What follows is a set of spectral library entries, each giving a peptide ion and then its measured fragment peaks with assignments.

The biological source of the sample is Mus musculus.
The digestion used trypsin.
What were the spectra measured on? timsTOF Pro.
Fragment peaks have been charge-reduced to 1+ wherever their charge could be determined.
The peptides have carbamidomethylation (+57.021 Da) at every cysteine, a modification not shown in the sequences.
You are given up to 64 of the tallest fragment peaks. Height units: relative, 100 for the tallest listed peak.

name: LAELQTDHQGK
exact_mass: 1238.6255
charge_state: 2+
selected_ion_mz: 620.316
mzs: [260.196, 266.118, 287.176, 311.168, 382.225, 385.186, 412.206, 432.705, 463.729, 465.162, 466.173, 467.727, 469.247, 476.239, 477.744, 490.241, 498.761, 508.714, 519.754, 547.273, 548.244, 550.257, 575.260, 584.257, 585.773, 611.809, 612.825, 614.291, 632.240, 667.269, 676.842, 685.326, 688.338, 694.345, 724.318, 729.360, 745.408, 782.323, 795.370, 797.360, 813.383, 814.420, 840.399, 841.410, 842.411, 843.402, 852.380, 854.474, 869.364, 892.411, 908.453, 909.437, 910.454, 926.466, 927.454, 967.481, 973.538, 979.480, 1055.514, 1094.506, 1109.549, 1126.545, 1221.635, 1238.646]
intensities: [8, 12, 9, 9, 9, 24, 8, 9, 12, 11, 12, 10, 35, 20, 13, 14, 15, 12, 10, 10, 9, 11, 10, 9, 9, 12, 14, 7, 7, 9, 11, 39, 11, 12, 8, 10, 8, 7, 28, 21, 19, 21, 16, 42, 70, 19, 10, 11, 9, 7, 15, 7, 9, 20, 10, 7, 7, 9, 23, 8, 15, 29, 26, 100]
ion: [null, null, null, null, null, null, null, null, "y8++", null, null, null, "y4", null, null, null, null, null, "y9-NH3++", "b10++", null, null, null, null, null, "parent-NH3++", null, null, null, null, null, "y6", null, null, null, null, null, null, "y7-H2O", null, "y7", null, null, null, null, null, null, null, null, null, "b8", "y8-NH3", null, "y8", null, null, null, null, "y9", null, null, "y10", null, null]
Match confidence: 0.99

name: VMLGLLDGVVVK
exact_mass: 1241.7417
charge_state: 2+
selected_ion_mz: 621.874
mzs: [237.195, 254.108, 303.141, 344.197, 349.182, 383.251, 385.213, 408.227, 421.211, 426.282, 444.317, 450.253, 457.288, 470.289, 471.268, 486.310, 499.299, 503.337, 527.315, 552.301, 555.312, 583.344, 602.293, 616.366, 626.382, 647.221, 650.718, 653.338, 654.382, 668.413, 670.412, 679.317, 703.314, 729.458, 730.444, 758.377, 838.443, 842.532, 843.541, 848.517, 882.536, 898.211, 898.444, 899.557, 900.547, 979.418, 1012.638, 1024.645, 1113.646, 1144.683]
intensities: [20, 24, 12, 20, 11, 20, 12, 8, 29, 18, 13, 23, 10, 13, 13, 10, 9, 16, 19, 8, 30, 8, 9, 49, 35, 7, 7, 8, 23, 14, 21, 11, 6, 48, 32, 14, 14, 9, 31, 10, 9, 9, 10, 63, 36, 20, 100, 10, 13, 14]
ion: [null, null, null, "b3", null, null, null, null, null, null, "y4", null, null, null, null, null, null, null, null, null, null, null, null, "y6", null, null, null, null, null, null, null, null, null, null, null, null, null, "y8", null, null, "y9-NH3", null, null, "y9", null, null, "y10", null, null, null]
Match confidence: 0.99

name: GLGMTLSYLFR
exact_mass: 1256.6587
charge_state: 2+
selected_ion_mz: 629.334
mzs: [228.133, 265.164, 272.108, 283.175, 284.158, 305.155, 322.188, 329.177, 334.170, 357.186, 368.235, 370.189, 376.187, 411.218, 415.201, 418.242, 435.270, 442.250, 460.216, 461.143, 472.222, 489.263, 492.259, 499.222, 511.252, 515.284, 527.297, 560.302, 575.284, 579.319, 581.304, 598.332, 606.341, 610.872, 620.322, 620.834, 642.311, 647.320, 653.307, 667.349, 673.692, 685.367, 715.463, 758.336, 781.430, 792.423, 798.448, 855.469, 857.475, 860.447, 882.488, 883.473, 899.497, 909.495, 958.038, 1012.527, 1030.535, 1052.520, 1069.553, 1087.561, 1108.590, 1221.644, 1415.733, 1646.861]
intensities: [6, 1, 2, 2, 1, 1, 2, 3, 2, 2, 1, 1, 1, 2, 2, 3, 7, 1, 1, 1, 2, 1, 3, 1, 1, 2, 2, 2, 1, 1, 2, 17, 2, 1, 6, 5, 1, 1, 1, 3, 1, 73, 1, 1, 2, 1, 76, 4, 1, 1, 1, 2, 100, 1, 2, 2, 15, 1, 5, 52, 2, 2, 1, 2]
ion: ["b3", null, null, null, null, "y2-NH3", "y2", null, null, null, null, null, null, null, null, "y3-NH3", "y3", null, "b5", null, null, null, null, null, "internal-SYLF", null, null, null, null, null, "y4-NH3", "y4", null, null, "parent-H2O++", null, null, null, null, "y5-H2O", null, "y5", null, null, "y6-NH3", null, "y6", null, null, null, null, null, "y7", null, null, "y8-H2O", "y8", null, "y9-H2O", "y9", null, null, null, null]
Match confidence: 0.99

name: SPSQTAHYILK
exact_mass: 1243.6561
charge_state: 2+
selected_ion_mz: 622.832
mzs: [232.073, 254.108, 260.209, 271.137, 316.235, 319.156, 368.223, 386.195, 390.144, 405.152, 414.208, 428.182, 437.193, 445.204, 469.756, 470.328, 485.248, 487.266, 505.270, 509.242, 526.246, 531.290, 536.343, 547.800, 572.283, 585.304, 586.294, 595.294, 599.223, 614.299, 614.837, 628.352, 660.312, 673.408, 681.332, 681.362, 688.304, 692.122, 692.322, 709.333, 727.338, 744.423, 773.386, 774.395, 785.364, 801.389, 808.336, 831.423, 844.388, 855.378, 857.375, 866.462, 872.389, 873.317, 984.536, 1016.531, 1025.548, 1042.553, 1060.570, 1061.554, 1080.540, 1098.537, 1157.624, 1158.586]
intensities: [14, 20, 18, 19, 14, 17, 14, 25, 15, 23, 42, 24, 21, 21, 19, 27, 22, 44, 34, 41, 32, 50, 85, 18, 16, 33, 35, 38, 16, 19, 18, 15, 16, 34, 58, 18, 16, 18, 15, 44, 14, 19, 15, 20, 16, 35, 18, 23, 44, 14, 18, 15, 49, 16, 15, 18, 24, 33, 38, 20, 17, 39, 100, 20]
ion: [null, null, null, null, null, null, null, null, null, null, null, "b8-NH3++", null, null, null, null, "internal-AHYI", null, null, null, null, null, "y4", null, null, null, null, null, null, null, null, null, null, "y5", "a7", null, null, null, null, "b7", null, null, null, null, null, null, null, null, "a8", "b8-NH3", null, null, "b8", null, null, null, null, "y9-H2O", "y9", null, "b10-H2O", "b10", "y10", null]
Match confidence: 0.98

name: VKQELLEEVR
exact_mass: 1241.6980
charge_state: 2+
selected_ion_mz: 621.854
mzs: [206.096, 227.103, 229.173, 245.191, 258.165, 274.184, 326.166, 356.233, 357.212, 371.195, 373.192, 386.197, 386.254, 397.171, 399.221, 403.230, 454.239, 455.175, 455.215, 482.250, 485.260, 486.271, 490.259, 496.226, 499.264, 532.269, 546.293, 557.789, 560.243, 563.313, 563.802, 571.799, 590.339, 603.323, 614.310, 614.329, 628.349, 645.353, 707.371, 712.379, 753.419, 758.439, 767.372, 771.403, 841.475, 842.500, 854.407, 869.468, 883.336, 887.483, 889.950, 970.504, 981.506, 998.539, 1000.333, 1000.519, 1014.489, 1015.540, 1017.564, 1027.502, 1143.638, 1154.612, 1225.684, 1242.698]
intensities: [3, 3, 3, 4, 2, 10, 3, 5, 3, 2, 2, 8, 2, 4, 2, 6, 2, 2, 2, 3, 3, 3, 4, 2, 3, 16, 5, 8, 4, 4, 7, 2, 3, 3, 2, 3, 3, 27, 2, 2, 2, 35, 3, 2, 2, 2, 2, 5, 2, 45, 2, 2, 8, 11, 2, 5, 2, 100, 9, 2, 41, 8, 19, 14]
ion: [null, null, null, null, null, "y2", null, "b3", null, "internal-QEL", null, "y3-NH3", null, null, null, "y3", null, null, null, null, "b8++", null, null, null, "y8-H2O++", "y4", null, null, null, "y9-H2O++", "y9-NH3++", null, null, null, null, null, null, "y5", null, null, null, "y6", null, null, null, null, null, "y7-H2O", null, "y7", null, null, null, null, null, null, null, "y8", null, null, "y9", null, null, "parent"]
Match confidence: 0.99

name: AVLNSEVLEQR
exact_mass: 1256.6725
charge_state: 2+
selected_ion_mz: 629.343
mzs: [226.114, 268.135, 284.196, 298.135, 303.175, 304.180, 339.164, 362.216, 373.714, 385.146, 408.187, 422.217, 425.232, 427.710, 429.184, 430.192, 432.217, 452.249, 480.172, 480.237, 495.251, 505.233, 507.792, 521.772, 526.775, 528.273, 545.256, 545.304, 567.290, 579.280, 581.316, 593.303, 615.292, 619.844, 639.361, 644.375, 731.412, 744.290, 773.415, 781.468, 790.461, 800.375, 812.409, 814.392, 820.434, 831.414, 854.419, 860.447, 870.432, 877.506, 878.529, 902.460, 911.463, 939.460, 956.487, 957.474, 974.490, 984.499, 998.509, 1018.575, 1041.497, 1071.551, 1087.570, 1141.726]
intensities: [5, 10, 5, 5, 4, 6, 14, 8, 6, 7, 8, 6, 8, 6, 7, 9, 6, 8, 8, 7, 6, 8, 6, 6, 6, 6, 7, 25, 5, 8, 6, 8, 6, 5, 5, 41, 5, 8, 49, 4, 25, 13, 5, 5, 4, 6, 6, 84, 4, 9, 8, 8, 12, 4, 10, 23, 100, 8, 4, 12, 5, 18, 33, 4]
ion: [null, null, "b3", null, "y2", null, null, null, null, null, null, "y7-NH3++", null, null, null, "internal-NSEV", "y3", null, null, null, null, null, null, null, null, "y4-NH3", null, "y4", null, null, null, null, null, null, null, "y5", null, null, "y6", null, null, null, null, null, null, null, null, "y7", null, null, null, null, null, null, "y8-H2O", "y8-NH3", "y8", null, null, null, null, null, "y9", null]
Match confidence: 0.99